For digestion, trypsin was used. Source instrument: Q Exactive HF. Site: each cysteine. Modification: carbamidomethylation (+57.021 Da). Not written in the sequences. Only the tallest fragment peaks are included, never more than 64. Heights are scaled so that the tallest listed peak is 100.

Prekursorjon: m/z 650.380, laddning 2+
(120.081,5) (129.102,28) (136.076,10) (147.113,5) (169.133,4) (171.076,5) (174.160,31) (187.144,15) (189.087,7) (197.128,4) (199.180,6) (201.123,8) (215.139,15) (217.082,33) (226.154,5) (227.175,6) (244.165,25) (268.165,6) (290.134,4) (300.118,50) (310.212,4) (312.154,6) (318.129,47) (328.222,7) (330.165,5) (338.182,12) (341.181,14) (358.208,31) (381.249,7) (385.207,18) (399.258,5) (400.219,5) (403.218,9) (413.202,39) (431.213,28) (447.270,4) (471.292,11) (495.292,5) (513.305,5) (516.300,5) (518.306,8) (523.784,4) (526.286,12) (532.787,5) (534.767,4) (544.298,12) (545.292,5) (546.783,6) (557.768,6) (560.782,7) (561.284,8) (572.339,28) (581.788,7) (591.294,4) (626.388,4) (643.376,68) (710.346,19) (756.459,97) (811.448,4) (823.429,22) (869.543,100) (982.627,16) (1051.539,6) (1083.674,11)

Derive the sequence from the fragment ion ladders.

A neutral mass of 1298.745 Da follows from the precursor at m/z 650.380 with charge 2+.

From a start of water plus a proton (19.018), the y ions read from the C-terminal end:
y1 147.113: +128.095 = K
y2 244.165: +97.052 = P
y3 358.208: +114.043 = N
y4 471.292: +113.084 = L/I
y5 572.339: +101.047 = T
y6 643.376: +71.037 = A
y7 756.459: +113.083 = L/I
y8 869.543: +113.084 = L/I
y9 982.627: +113.084 = L/I
y10 1083.674: +101.047 = T
Gap between the last y ion and the whole peptide (MH+): 216.08 = maybe D + T, or E + S; order not shown

b series, N-terminal end first, starting from the mass of a proton (1.007):
b2 217.082: +216.075 = maybe D + T, or E + S; order not shown
b3 318.129: +101.047 = T
b4 431.213: +113.084 = L/I
b5 544.298: +113.085 = L/I

Putting the steps together: <216.075>TLLLATLNPK. This is not a full sequence. L = Leu or Ile.

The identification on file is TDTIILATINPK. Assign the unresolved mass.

Gap 216.075 -> TD (216.075)
The whole peptide comes to 1298.745 Da, against 1298.745 measured.

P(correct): 99%
Identified fragments: 129.10: y1-H2O; 147.11: y1; 187.14: int(TI-CO); 189.09: a2; 197.13: int(TI-H2O); 199.18: int(II-CO); 215.14: int(TI); 217.08: b2; 226.15: y2-H2O; 227.18: int(II); 244.17: y2; 290.13: a3; 300.12: b3-H2O; 310.21: int(TII-H2O); 312.15: int(DTI-H2O); 318.13: b3; 328.22: int(TII); 330.17: int(DTI); 341.18: y3-NH3; 358.21: y3; 399.26: int(ILAT); 400.22: int(ATIN); 403.22: a4; 413.20: b4-H2O; 431.21: b4; 471.29: y4; 516.30: a5; 526.29: b5-H2O; 544.30: b5; 572.34: y5; 643.38: y6; 756.46: y7; 811.45: b8-H2O; 869.54: y8; 982.63: y9; 1083.67: y10